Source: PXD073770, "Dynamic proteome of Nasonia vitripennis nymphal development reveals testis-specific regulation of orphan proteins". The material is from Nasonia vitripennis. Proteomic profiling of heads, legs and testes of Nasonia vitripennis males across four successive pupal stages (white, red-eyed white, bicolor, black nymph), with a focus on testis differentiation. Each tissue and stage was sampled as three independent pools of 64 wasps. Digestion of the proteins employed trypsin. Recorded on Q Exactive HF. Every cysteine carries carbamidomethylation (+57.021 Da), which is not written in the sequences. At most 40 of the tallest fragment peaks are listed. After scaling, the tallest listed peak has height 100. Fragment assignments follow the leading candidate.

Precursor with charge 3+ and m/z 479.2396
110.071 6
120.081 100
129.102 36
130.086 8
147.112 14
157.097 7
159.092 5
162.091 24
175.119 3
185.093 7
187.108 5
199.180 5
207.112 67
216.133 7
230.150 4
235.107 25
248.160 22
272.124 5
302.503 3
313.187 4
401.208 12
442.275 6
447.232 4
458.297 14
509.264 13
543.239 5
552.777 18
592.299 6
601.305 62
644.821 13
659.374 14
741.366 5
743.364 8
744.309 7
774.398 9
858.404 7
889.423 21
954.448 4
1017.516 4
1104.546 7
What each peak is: 147.112 is y1 +K, 248.160 is y2 +T, 458.297 is y4 +PI, 659.374 is y7 +GGS, 774.398 is y8 +D, 889.423 is y9 +D, 1017.516 is y10 +K, 509.264 is y10++, 1104.546 is y11 +S, 552.777 is y11++, 601.305 is y12++ +P, 401.208 is y12+++, 644.821 is y13++ +S, 235.107 is b2 +FS, 129.102 is y1-H2O, 130.086 is y1-NH3, 230.150 is y2-H2O, 592.299 is y12-H2O++, 207.112 is a2, 157.097 is internal-SP-CO, 185.093 is internal-SP, 216.133 is internal-SK, 272.124 is internal-SPS, 313.187 is internal-PSK, 543.239 is internal-PSKDD, 120.081 is imm(F)
Candidates, best first:
1. FSPSKDDGGSPITK 0.99
Theoretical neutral mass: 1434.6991 Da; Precursor error: -1.5 ppm; Bond coverage: 10 of 13; Order not shown by the fragments: G8-S10, P11-I12